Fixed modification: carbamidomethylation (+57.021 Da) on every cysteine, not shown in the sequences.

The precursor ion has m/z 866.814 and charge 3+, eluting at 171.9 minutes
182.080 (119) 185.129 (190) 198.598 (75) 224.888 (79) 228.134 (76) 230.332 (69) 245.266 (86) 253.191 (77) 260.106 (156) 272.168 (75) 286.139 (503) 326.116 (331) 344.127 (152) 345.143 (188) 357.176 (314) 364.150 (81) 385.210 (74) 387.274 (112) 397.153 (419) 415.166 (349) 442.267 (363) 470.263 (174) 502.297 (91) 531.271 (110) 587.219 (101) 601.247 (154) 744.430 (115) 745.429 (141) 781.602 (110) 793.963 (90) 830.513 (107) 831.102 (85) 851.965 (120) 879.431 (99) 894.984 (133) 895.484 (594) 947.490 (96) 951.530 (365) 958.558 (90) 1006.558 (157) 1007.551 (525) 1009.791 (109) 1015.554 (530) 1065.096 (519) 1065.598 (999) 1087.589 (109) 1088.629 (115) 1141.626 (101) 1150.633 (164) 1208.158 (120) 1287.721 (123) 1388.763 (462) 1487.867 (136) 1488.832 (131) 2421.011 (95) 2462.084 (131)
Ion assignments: 387.274 [y3] | 502.297 [y4] | 830.513 [y7] | 958.558 [y8] | 1287.721 [y11] | 1388.763 [y12] | 1487.867 [y13] | 744.430 [y13²⁺] | 793.963 [y14²⁺] | 894.984 [y16²⁺] | 951.530 [y17²⁺] | 1015.554 [y18²⁺] | 1065.096 [y19²⁺] | 185.129 [b2] | 357.176 [b4] | 470.263 [b5] | 1006.558 [y18-H2O²⁺] | 1141.626 [y21-NH3²⁺] | 442.267 [a5] | 286.139 [internal DGL] | 345.143 [internal EQS] | 385.210 [internal DGLV] | 1065.598 [y19²⁺ isotope]
Top hit: LADGLVQLSDVVTSLEQSIKDVIR
Certainty: 99%
Elemental formula: C113H196N30O39 | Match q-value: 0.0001 | Protein: HAUS augmin-like complex subunit 3 N-terminal domain-containing protein (NEMVEDRAFT_v1g84275, A7RK74) | Protein positions: 437-460 | Precursor neutral mass: 2597.420 Da | Order not shown by the fragments: L1-A2, D3-G4, S9-D10, S14-E16, S18-K20, V22-R24

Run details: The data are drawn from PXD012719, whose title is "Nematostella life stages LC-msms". The sample material stems from Nematostella vectensis. Proteins were proteolysed with trypsin. Instrument and fragmentation method: Q Exactive, HCD.